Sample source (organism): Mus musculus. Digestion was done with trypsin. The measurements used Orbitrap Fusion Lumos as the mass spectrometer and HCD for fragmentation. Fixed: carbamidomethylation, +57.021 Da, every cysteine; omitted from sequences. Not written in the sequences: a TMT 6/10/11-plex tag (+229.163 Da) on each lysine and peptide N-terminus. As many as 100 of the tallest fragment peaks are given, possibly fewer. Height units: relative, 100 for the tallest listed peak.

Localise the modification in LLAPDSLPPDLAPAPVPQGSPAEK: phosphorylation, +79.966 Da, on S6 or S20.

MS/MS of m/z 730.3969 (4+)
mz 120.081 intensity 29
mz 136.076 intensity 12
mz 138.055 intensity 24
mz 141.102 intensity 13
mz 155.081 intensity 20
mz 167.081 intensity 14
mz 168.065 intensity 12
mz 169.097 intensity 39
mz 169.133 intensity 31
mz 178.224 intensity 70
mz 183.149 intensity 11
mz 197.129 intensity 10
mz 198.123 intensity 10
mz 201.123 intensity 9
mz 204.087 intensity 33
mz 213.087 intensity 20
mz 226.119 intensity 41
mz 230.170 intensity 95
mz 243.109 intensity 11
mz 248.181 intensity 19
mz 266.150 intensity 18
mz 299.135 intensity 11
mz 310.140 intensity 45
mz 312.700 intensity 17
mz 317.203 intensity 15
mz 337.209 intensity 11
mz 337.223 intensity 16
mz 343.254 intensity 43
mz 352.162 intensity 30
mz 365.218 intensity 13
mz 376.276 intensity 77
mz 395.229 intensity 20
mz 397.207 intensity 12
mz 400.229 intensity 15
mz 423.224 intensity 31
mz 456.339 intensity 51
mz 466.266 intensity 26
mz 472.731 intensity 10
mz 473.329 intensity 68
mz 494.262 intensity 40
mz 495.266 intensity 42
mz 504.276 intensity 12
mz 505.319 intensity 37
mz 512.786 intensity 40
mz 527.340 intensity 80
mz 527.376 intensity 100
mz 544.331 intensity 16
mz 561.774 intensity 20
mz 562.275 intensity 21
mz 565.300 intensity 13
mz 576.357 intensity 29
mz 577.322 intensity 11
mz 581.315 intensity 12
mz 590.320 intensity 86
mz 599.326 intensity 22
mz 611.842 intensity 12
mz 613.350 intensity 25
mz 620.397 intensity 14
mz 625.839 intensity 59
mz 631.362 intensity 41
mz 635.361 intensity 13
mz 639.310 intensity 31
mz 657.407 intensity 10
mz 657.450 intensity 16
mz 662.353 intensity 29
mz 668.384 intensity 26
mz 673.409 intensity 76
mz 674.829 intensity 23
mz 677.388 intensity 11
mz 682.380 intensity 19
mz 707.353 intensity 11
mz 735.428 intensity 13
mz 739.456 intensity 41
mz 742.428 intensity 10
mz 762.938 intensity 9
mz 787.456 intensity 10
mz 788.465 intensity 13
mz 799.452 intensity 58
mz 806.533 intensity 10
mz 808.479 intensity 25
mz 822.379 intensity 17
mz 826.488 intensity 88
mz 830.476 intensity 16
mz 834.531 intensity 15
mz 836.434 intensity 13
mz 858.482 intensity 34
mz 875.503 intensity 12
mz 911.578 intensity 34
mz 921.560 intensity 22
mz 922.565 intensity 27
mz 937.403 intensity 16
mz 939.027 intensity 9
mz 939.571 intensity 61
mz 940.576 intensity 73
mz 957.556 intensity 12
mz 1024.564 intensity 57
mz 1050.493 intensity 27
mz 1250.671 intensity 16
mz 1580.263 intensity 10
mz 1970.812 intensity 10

Modification site S20, peptide LLAPDSLPPDLAPAPVPQGS[Phospho]PAEK. Ion evidence (y8(2+) at 561.774, b6 at 826.488 and b7 at 939.571) fits S20, not S6.

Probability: 0.99
Peak annotations: 230.170 = intact tag; 266.150 = internal PAP; 310.140 = internal PPD; 337.209 = y4(2+); 343.254 = b1; 365.218 = internal PAPV; 376.276 = y1; 395.229 = internal SLPP; 397.207 = internal LAPD; 400.229 = y6-H3PO4(2+); 423.224 = internal LPPD; 456.339 = b2; 494.262 = internal PPDLA; 505.319 = y2; 512.786 = y8-H3PO4(2+); 527.376 = b3; 561.774 = y8(2+); 562.275 = y8(2+) M+1; 565.300 = internal PDLAPA; 576.357 = y3; 673.409 = y4; 739.456 = b5; 742.428 = y5-H3PO4; 799.452 = y6-H3PO4; 808.479 = b6-H2O; 826.488 = b6; 911.578 = a7; 921.560 = b7-H2O; 939.571 = b7; 940.576 = b7 M+1; 1024.564 = y8-H3PO4